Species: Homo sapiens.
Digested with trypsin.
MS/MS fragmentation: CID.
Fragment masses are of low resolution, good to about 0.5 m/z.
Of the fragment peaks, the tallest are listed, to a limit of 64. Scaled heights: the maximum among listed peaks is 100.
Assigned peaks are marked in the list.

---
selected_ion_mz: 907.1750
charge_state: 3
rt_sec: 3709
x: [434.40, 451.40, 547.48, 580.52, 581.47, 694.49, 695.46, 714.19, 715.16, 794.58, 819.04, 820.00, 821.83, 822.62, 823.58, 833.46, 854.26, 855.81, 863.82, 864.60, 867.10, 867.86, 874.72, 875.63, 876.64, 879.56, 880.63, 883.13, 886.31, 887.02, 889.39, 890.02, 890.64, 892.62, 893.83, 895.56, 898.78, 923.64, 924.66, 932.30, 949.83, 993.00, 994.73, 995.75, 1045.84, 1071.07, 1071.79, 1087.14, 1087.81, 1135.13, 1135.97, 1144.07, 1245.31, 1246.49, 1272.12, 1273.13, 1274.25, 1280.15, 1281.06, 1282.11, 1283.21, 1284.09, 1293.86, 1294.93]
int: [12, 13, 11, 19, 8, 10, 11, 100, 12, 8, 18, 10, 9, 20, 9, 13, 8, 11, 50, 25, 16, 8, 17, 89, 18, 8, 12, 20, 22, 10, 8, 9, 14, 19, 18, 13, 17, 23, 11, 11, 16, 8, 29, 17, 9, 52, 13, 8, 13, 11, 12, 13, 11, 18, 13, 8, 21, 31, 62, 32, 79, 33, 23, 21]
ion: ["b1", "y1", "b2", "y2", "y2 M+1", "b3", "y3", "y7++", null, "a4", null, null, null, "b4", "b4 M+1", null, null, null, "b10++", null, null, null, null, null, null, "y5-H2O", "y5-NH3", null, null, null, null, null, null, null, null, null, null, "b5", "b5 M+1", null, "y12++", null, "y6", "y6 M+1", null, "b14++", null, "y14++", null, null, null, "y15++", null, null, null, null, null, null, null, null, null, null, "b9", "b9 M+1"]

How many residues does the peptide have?
16 residues long.

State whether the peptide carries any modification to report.
Yes, list a TMTpro tag on the N-terminus, a TMTpro tag on K10 and a TMTpro tag on K16.

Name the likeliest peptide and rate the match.
(tmtpro)-ELFQTPGTDK(tmtpro)PTTDEK(tmtpro) (prob. 99%)

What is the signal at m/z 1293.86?
The peak at m/z 1293.86 belongs to b9, i.e. the first 9 residues (ELFQTPGTD), charge 1+.

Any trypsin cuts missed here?
No site was missed.